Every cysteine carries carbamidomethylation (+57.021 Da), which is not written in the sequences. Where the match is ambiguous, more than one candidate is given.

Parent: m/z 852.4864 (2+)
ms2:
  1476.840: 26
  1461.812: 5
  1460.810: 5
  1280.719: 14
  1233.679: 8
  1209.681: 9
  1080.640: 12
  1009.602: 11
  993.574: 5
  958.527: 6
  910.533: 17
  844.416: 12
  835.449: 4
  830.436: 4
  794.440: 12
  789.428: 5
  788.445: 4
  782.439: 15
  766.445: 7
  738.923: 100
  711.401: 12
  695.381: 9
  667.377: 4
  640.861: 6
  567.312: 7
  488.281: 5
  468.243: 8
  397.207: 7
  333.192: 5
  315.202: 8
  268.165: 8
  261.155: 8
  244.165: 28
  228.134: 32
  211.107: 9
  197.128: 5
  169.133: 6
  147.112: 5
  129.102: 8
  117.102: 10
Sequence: VQPVAEAVKAPVAEAPK
Probability correct: 0.99
Modifications: none | Calculated mass: 1702.9618 Da | Mass error: -2.1 ppm | Bonds covered: 11 of 16 | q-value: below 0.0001 | Protein: Transcription termination factor Rho (rho, A0A412YG08) | Organism: Bacteroides intestinalis | Measured neutral mass: 1702.958 Da
Assigned peaks: 129.102 y1-H2O, 147.112 y1, 169.133 internal PV-CO, 197.128 internal PV, 211.107 b2-NH3, 228.134 b2, 244.165 y2, 268.165 internal PVA, 315.202 y3, 397.207 internal PVAE, 468.243 internal PVAEA, 488.281 b10-H2O^2, 567.312 internal PVAEAV, 640.861 y13^2, 711.401 y7, 738.923 y15^2, 766.445 a8, 782.439 y8, 794.440 b8, 910.533 y9, 993.574 b10, 1009.602 y10, 1080.640 y11, 1209.681 y12, 1280.719 y13, 1460.810 b15, 1461.812 b15 M+1, 1476.840 y15

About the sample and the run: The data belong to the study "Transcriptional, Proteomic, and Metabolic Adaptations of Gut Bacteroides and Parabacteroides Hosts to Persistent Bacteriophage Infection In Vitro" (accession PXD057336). Protease used: trypsin. The measurements used Orbitrap Exploris 480 as the mass spectrometer and HCD for fragmentation.